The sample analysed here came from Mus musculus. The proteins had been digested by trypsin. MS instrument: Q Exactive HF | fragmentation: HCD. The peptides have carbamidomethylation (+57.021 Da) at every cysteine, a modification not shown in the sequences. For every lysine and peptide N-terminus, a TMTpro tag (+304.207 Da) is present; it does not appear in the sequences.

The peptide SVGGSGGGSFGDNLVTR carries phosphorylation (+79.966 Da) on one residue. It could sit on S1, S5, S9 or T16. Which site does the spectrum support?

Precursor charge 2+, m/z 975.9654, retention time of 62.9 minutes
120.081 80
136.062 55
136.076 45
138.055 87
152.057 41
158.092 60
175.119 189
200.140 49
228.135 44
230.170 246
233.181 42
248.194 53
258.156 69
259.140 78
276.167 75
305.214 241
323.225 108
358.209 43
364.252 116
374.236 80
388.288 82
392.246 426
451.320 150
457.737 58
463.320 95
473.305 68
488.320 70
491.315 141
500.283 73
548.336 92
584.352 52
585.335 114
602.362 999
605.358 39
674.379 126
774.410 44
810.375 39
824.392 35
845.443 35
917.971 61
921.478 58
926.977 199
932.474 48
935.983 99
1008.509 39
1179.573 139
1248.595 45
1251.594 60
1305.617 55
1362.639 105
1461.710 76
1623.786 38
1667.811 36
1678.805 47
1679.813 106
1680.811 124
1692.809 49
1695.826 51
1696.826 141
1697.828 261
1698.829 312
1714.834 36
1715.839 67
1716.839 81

The answer is S5, corresponding to SVGGS(+79.97)GGGSFGDNLVTR. Ion evidence (b1 at 392.246, b2 at 491.315 and b3 at 548.336) fits S5, not S1. It is S5, and not S9, that fits y9 at 1008.509 and y12 at 1179.573. y2 at 276.167, y5 at 602.362 and y12 at 1179.573 will fit S5 but will not fit T16.

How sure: 99%
Fragment assignments: 175.119 y1, 276.167 y2, 488.320 y4, 602.362 y5, 774.410 y7, 921.478 y8, 1008.509 y9, 1179.573 y12, 392.246 b1, 491.315 b2, 548.336 b3, 605.358 b4, 158.092 y1-NH3, 258.156 y2-H2O, 259.140 y2-NH3, 358.209 y3-NH3, 584.352 y5-H2O, 585.335 y5-NH3, 1248.595 y13-H3PO4, 1305.617 y14-H3PO4, 1362.639 y15-H3PO4, 1461.710 y16-H3PO4, 473.305 b2-H2O, 674.379 b5-H3PO4, 845.443 b8-H3PO4, 932.474 b9-H3PO4, 1251.594 b12-H3PO4, 364.252 a1, 463.320 a2, 926.977 precursor-H3PO4²⁺, 200.140 int NL-CO, 228.135 int NL, 120.081 imm(F), 305.214 cleaved tag